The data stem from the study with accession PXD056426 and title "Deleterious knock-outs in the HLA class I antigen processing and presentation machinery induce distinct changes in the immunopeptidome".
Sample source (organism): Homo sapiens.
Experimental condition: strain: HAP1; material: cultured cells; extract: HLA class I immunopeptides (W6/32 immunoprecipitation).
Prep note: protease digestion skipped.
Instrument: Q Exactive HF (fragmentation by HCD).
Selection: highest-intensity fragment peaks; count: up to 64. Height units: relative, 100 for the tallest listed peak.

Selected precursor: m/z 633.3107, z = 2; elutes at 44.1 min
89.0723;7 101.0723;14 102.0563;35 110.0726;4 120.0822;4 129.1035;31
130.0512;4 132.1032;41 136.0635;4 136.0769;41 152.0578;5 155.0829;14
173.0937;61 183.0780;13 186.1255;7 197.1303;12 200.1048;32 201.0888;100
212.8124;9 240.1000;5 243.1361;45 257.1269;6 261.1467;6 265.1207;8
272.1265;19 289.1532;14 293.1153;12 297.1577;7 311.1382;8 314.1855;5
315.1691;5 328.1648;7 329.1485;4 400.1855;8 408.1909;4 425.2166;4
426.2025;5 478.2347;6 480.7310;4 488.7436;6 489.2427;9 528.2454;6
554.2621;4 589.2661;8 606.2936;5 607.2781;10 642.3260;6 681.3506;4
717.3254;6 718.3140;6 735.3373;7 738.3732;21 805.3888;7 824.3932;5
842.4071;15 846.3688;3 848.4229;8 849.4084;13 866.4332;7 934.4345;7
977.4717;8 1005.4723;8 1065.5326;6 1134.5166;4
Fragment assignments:
y1: 132.1032
y2: 261.1467
y5: 681.3506
y6: 738.3732
y7: 866.4332
y9: 1065.5326
b2: 201.0888
b3: 272.1265
b4: 400.1855
b5: 528.2454
b8: 842.4071
b9: 1005.4723
b10: 1134.5166
y2-H2O: 243.1361
y7-H2O: 848.4229
y7-NH3: 849.4084
y8-NH3: 977.4717
y8-H2O(2+): 488.7436
b2-H2O: 183.0780
b8-H2O: 824.3932
a2: 173.0937
GK internal: 186.1255
AQ internal: 200.1048
QQ internal: 257.1269
EY-CO internal: 265.1207
EY internal: 293.1153
GKE-H2O internal: 297.1577
EAQ-H2O internal: 311.1382
QGK internal: 314.1855
GKE internal: 315.1691
AQQ internal: 328.1648
EAQ internal: 329.1485
GKEY internal: 478.2347
immonium Q: 101.0723
immonium E: 102.0563
immonium Y: 136.0769
Ranking:
#1 AEAQQGKEYEL, 99%
Calculated mass: 1264.5935 Da
Error: +10.5 ppm
Share of listed intensity explained: 74%
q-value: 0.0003
Protein match: GH3 domain-containing protein (GHDC, Q8N2G8)
Protein positions: 341-351
Taxon: Homo sapiens
Precursor neutral mass: 1264.607 Da
Order taken from the database: A1-E2, K7-E8